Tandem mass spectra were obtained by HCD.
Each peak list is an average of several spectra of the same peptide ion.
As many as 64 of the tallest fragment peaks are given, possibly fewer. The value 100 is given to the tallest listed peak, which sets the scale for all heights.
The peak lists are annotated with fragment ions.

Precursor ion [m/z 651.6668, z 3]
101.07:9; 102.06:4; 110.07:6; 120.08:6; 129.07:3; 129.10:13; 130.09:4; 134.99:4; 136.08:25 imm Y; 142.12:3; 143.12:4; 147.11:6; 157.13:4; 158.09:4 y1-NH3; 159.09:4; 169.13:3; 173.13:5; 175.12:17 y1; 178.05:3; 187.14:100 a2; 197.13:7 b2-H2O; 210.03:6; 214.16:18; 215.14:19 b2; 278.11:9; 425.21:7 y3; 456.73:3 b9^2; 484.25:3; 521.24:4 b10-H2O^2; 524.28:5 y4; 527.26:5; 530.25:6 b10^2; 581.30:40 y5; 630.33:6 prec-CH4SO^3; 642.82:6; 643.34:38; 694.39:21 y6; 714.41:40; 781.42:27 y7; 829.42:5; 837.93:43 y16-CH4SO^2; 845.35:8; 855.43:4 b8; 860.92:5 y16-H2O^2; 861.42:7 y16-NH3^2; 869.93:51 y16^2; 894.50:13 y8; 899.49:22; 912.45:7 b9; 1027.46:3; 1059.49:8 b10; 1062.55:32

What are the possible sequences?
TIGTRPDNGM[+15.9949]LSLGVSYR
Certainty: 0.99

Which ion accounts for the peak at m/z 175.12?
The peak at m/z 175.12 is y1: the last residue (R), charge 1+.

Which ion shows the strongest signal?
m/z 187.14, ion a2, the first 2 residues (TI), charge 1+, minus CO.